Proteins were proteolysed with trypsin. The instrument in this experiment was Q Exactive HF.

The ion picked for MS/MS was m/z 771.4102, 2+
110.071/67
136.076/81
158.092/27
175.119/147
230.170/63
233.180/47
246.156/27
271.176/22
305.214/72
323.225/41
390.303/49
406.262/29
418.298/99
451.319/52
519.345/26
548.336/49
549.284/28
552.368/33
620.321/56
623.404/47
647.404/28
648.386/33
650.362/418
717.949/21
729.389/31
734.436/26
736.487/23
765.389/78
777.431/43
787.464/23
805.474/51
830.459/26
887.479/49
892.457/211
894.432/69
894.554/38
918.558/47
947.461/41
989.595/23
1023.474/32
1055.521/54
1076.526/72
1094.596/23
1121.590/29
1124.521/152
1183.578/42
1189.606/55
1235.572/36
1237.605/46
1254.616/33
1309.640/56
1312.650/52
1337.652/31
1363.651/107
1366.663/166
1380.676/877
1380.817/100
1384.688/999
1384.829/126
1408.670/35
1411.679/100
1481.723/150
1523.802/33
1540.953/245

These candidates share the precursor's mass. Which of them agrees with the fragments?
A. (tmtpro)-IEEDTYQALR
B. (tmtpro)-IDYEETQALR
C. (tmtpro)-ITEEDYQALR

Candidate C: (tmtpro)-ITEEDYQALR.

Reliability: 99%
Fragment annotation: 136.076 (imm Y), 158.092 (y(1)-NH3+), 175.119 (y(1)+), 271.176 (y(2)-NH3+), 305.214 (intact tag), 390.303 (a(1)+), 418.298 (b(1)+), 519.345 (b(2)+), 648.386 (b(3)+), 650.362 (y(5)+), 765.389 (y(6)+), 777.431 (b(4)+), 892.457 (b(5)+), 894.432 (y(7)+), 1023.474 (y(8)+), 1055.521 (b(6)+), 1124.521 (y(9)+), 1183.578 (b(7)+), 1254.616 (b(8)+)